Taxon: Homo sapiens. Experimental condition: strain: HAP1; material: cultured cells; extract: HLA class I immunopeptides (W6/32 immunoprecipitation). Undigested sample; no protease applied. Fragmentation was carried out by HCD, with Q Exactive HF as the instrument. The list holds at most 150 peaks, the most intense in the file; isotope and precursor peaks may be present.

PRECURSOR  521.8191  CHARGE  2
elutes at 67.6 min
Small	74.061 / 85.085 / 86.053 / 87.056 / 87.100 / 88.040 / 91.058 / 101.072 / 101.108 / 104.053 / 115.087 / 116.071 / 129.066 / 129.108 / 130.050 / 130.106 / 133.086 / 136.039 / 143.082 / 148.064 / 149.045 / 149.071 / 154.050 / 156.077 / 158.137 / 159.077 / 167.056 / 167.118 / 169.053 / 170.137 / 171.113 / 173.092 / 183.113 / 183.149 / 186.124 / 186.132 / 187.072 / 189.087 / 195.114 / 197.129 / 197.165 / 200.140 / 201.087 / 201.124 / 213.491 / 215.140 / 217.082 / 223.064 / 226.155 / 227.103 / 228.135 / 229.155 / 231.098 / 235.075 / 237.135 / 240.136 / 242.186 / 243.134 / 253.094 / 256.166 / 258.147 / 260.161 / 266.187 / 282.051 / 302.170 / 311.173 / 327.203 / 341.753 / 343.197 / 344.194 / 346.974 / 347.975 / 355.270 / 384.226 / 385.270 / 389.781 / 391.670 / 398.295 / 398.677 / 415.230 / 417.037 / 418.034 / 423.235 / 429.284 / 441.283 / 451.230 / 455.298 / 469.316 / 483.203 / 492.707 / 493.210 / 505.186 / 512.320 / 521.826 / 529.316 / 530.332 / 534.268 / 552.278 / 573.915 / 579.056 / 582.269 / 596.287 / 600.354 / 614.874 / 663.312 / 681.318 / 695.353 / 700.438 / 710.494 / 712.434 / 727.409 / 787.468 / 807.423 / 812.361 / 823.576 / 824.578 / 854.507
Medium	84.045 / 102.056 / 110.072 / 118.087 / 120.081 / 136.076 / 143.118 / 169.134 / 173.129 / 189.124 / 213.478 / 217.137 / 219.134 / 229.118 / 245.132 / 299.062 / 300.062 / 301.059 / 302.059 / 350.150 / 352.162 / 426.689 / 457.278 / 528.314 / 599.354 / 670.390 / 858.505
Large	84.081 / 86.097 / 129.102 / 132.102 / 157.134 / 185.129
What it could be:
#1 ALASGKIAAAGL: high
Chemical formula: C46H83N13O14; Theoretical neutral mass: 1041.6182 Da; Mass error: +5.2 ppm; Explained intensity: 42%; Backbone bonds with an ion: 8 of 11
Labelled peaks: 84.081 imm(K-NH3); 85.085 imm(K-NH3) M+1; 86.097 imm(L/I); 87.100 imm(L/I) M+1; 101.108 imm(K); 132.102 y1; 157.134 a2; 158.137 a2 M+1; 167.118 b2-H2O; 171.113 y2-H2O; 185.129 b2; 186.132 b2 M+1; 189.124 y2; 256.166 b3; 260.161 y3; 327.203 internal IAAA; 343.197 b4; 344.194 internal ASGK; 528.314 b6; 529.316 b6 M+1; 700.438 y8; 712.434 b8; 787.468 y9; 854.507 b10; 858.505 y10